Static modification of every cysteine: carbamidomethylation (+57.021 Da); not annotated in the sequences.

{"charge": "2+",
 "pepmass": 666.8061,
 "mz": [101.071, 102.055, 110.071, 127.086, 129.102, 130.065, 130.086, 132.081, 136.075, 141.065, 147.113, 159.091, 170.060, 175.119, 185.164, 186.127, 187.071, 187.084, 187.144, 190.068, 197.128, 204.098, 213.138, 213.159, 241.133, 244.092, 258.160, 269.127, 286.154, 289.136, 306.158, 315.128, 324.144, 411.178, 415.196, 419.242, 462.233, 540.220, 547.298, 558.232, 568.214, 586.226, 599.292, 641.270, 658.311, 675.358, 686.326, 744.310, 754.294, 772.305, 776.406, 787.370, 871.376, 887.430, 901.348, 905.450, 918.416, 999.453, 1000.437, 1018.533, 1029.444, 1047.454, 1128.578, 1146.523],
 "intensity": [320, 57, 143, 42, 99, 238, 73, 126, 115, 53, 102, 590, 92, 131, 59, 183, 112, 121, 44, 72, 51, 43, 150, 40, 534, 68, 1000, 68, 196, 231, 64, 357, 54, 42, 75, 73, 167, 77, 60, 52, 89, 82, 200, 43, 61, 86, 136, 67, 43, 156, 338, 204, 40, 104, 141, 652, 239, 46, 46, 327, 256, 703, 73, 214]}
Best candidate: WVEMTSHWEK (almost certain)
PTMs: none; Formula: C61H85N15O17S; Calculated monoisotopic mass: 1331.5969 Da; Precursor error: +0.6 ppm; Bonds covered: 8 of 9; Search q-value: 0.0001; From protein: Carabin (TBC1D10C, Q8IV04); Protein positions: 67-76; Species: Homo sapiens; Observed mass: 1331.598 Da
What each peak is: 102.055 [imm E], 110.071 [imm H], 129.102 [y1-H2O], 130.086 [y1-NH3], 147.113 [y1], 159.091 [imm W], 258.160 [a2], 286.154 [b2], 324.144 [internal HW], 411.178 [internal SHW], 415.196 [b3], 462.233 [y3], 540.220 [internal SHWE], 599.292 [y4], 686.326 [y5], 787.370 [y6], 871.376 [b7], 918.416 [y7], 1029.444 [y8-H2O], 1047.454 [y8], 1146.523 [y9]

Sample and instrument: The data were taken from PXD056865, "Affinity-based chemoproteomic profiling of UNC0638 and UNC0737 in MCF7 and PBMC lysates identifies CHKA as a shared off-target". The sample analysed here came from Homo sapiens. Sample details: strain: peripheral blood mononuclear cells; material: whole cell lysate; extract: affinity pull-down on immobilised UNC0965 (biotinylated UNC0638). The proteins underwent trypsin digestion. Spectra from Q Exactive. Fragment peaks have been charge-reduced to 1+ wherever their charge could be determined.